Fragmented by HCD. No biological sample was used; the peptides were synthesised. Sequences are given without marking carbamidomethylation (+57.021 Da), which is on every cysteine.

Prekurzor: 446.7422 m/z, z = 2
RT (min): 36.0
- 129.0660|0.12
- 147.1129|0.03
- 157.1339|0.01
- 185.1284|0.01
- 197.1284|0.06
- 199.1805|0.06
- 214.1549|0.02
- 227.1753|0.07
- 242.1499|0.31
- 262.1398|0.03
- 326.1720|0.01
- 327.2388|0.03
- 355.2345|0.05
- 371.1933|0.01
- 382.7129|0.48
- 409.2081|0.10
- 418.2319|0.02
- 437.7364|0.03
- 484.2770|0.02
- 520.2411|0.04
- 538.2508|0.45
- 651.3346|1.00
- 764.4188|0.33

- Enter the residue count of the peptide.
  Peptide length = 8 residues.

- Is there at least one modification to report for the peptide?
  None.

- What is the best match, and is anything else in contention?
  1. GAILEFDK, probability 99%

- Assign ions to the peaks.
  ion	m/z
b2	129.0660
y1	147.1129
int AI-CO	157.1339
int AI	185.1284
int IL-CO	199.1805
a3	214.1549
int IL	227.1753
b3	242.1499
y2	262.1398
y5 2+	326.1720
a4	327.2388
b4	355.2345
y6 2+	382.7129
y3	409.2081
y7 2+	418.2319
precursor-H2O 2+	437.7364
b5	484.2770
y4-H2O	520.2411
y4	538.2508
y5	651.3346
y6	764.4188

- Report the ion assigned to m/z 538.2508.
  m/z 538.2508 is identified as y4, representing the last 4 residues (EFDK), charge 1+.

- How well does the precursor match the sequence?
  A theoretical m/z of 446.7424 puts the error at -0.4 ppm.

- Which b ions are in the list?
  b2, b3, b4 and b5.